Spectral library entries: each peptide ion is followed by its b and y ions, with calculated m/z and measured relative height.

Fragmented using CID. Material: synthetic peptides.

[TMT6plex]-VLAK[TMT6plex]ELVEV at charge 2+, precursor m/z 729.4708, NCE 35
329.239	9	b1
435.812	6	b4^2
442.323	10	b2
500.334	44	b5^2
513.360	15	b3
556.876	74	b6^2
606.410	71	b7^2
670.931	100	b8^2
870.618	1	b4
945.582	5	y6
999.660	2	b5
1016.619	8	y7
1112.744	2	b6
1129.703	13	y8
1211.813	2	b7

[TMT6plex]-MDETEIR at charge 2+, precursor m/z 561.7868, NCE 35
175.119	9	y1
288.203	84	y2
361.211	4	b1
476.238	35	b2
518.293	17	y4
605.280	17	b3
647.336	26	y5
706.328	9	b4
762.363	6	y6
835.370	100	b5
948.455	12	b6

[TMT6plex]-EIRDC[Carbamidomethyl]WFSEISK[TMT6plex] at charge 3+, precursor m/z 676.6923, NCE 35
314.703	4	b3^2
359.213	9	b1
372.216	28	b4^2
376.276	21	y1
452.231	10	b5^2
463.308	61	y2
472.297	2	b2
545.271	11	b6^2
563.311	3	y7^2
576.392	50	y3
618.805	35	b7^2
628.398	7	b3
643.326	9	y8^2
662.321	16	b8^2
705.434	20	y4
726.843	100	b9^2
743.425	3	b4
778.890	3	y10^2
783.385	28	b10^2
792.466	39	y5
826.901	17	b11^2
835.432	37	y11^2
939.535	9	y6
1089.535	2	b6
1125.614	3	y7
1236.603	2	b7
1285.645	11	y8
1400.672	2	y9
1452.678	4	b9
1565.762	2	b10

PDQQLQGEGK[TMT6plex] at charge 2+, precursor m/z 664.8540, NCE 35
213.087	2	b2
341.146	16	b3
374.214	1	y5^2
376.276	11	y1
433.297	63	y2
469.204	21	b4
494.785	1	y7^2
558.814	14	y8^2
562.340	12	y3
582.288	42	b5
616.328	9	y9^2
619.361	100	y4
710.347	35	b6
747.420	62	y5
767.368	6	b7
860.504	33	y6
896.411	20	b8
953.432	3	b9
988.562	11	y7
1116.621	2	y8

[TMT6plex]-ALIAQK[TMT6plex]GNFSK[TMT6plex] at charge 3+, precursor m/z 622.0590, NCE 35
301.207	31	b1
376.276	15	y1
414.291	43	b2
463.308	29	y2
527.375	37	b3
542.368	35	b6^2
569.853	44	y6^2
570.879	25	b7^2
598.413	27	b4
610.376	20	y3
627.900	9	b8^2
633.882	27	y7^2
669.401	99	y8^2
701.435	30	b9^2
724.419	9	y4
726.471	82	b5
744.951	12	b10^2
781.441	48	y5
782.485	100	y10^2
1083.729	2	b6
1138.698	2	y6
1337.794	2	y8